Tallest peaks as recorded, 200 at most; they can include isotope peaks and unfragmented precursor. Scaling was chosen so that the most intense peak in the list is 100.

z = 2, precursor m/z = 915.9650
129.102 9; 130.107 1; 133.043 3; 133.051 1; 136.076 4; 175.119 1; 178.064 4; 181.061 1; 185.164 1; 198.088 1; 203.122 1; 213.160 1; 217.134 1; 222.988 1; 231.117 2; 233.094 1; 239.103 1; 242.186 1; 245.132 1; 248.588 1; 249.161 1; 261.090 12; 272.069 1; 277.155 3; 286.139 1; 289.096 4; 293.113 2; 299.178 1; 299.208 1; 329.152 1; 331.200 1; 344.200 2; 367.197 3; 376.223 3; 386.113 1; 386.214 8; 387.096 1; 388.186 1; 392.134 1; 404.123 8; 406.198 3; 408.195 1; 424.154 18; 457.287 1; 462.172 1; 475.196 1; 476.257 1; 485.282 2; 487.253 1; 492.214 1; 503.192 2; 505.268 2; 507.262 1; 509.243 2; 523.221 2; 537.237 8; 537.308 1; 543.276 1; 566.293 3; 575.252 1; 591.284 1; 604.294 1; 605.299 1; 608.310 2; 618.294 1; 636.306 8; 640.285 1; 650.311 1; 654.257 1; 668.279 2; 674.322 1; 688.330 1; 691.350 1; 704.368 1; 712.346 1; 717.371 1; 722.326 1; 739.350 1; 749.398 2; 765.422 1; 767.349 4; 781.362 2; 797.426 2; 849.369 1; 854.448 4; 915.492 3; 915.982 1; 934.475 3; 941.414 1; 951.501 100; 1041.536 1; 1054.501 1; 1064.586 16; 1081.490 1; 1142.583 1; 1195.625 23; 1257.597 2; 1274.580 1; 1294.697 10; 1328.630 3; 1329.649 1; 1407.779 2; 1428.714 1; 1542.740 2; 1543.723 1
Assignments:
175.119 y1
386.214 y3
485.282 y4
797.426 y7
854.448 y8
951.501 y9
476.257 y9++
1064.586 y10
1195.625 y11
1294.697 y12
1407.779 y13
261.090 b2
424.154 b3
537.237 b4
636.306 b5
767.349 b6
934.475 y9-NH3
618.294 b5-H2O
1328.630 b12-H2O
233.094 a2
509.243 a4
608.310 a5
739.350 a6
185.164 internal-LV-CO
203.122 internal-VM-CO
213.160 internal-LV
231.117 internal-VM
245.132 internal-ML
249.161 internal-YL-CO
277.155 internal-YL
293.113 internal-EY
344.200 internal-LVM
376.223 internal-YLV
388.186 internal-EYL-H2O
406.198 internal-EYL
457.287 internal-LVML
505.268 internal-EYLV
507.262 internal-YLVM
566.293 internal-PGPTNV
136.076 imm(Y)
Top hit: MEYLVMLPGPTNVPNR [confident, 99%]
Mods: none; Chemical formula: C81H131N21O23S2; Share of listed intensity explained: 76%; Bond coverage: 11 of 15; Organism: Nitrososphaera viennensis; Observed mass: 1829.915 Da

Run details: This one is from Nitrososphaera viennensis EN76. Sample conditions: strain: EN76; material: cells; treatment: copper limitation (TETA chelator); time: 13 days; extract: TRIzol protein extract. Proteins were digested with trypsin. MS instrument: Q Exactive Plus. Processing: isotope clusters collapsed and converted to charge 1; other peaks left as measured.